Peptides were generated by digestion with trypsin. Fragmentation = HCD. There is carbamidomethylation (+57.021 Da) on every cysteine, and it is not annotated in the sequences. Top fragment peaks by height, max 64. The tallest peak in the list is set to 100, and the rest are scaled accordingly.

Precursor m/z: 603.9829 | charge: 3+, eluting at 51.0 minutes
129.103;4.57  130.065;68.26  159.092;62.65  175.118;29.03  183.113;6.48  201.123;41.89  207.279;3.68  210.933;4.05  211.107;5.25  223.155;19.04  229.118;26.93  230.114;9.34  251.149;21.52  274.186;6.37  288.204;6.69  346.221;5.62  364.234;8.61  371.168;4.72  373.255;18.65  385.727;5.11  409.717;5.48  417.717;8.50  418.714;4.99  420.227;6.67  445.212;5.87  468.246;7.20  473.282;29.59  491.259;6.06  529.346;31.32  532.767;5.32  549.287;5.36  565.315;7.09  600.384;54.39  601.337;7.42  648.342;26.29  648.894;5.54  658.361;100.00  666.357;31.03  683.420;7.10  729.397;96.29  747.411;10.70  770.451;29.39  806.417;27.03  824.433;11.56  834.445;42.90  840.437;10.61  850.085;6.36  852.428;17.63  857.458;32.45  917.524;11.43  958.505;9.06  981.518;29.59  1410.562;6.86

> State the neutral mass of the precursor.
Mass (neutral) 1808.927 Da, computed as (m/z − 1.00728) × 3.

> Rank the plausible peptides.
1) HLLSGGTWTQAGQGQLR | confident

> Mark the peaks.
{"y6": 658.361, "y7": 729.397, "Imm-W": 159.092, "int. LS": 201.123, "y8": 857.458, "b7": 666.357, "y4": 473.282, "y1": 175.118, "b7-18": 648.342, "b2": 251.149, "a2": 223.155, "b8": 852.428, "y8-17": 840.437, "int. TQ": 230.114, "y9": 958.505, "b3": 364.234, "b8-18^2+": 417.717, "y5": 601.337, "b9-18^2+": 468.246, "b6": 565.315, "y2": 288.204, "int. LS-18": 183.113, "b3-18": 346.221, "b10-17^2+": 532.767, "int. GQGQ": 371.168}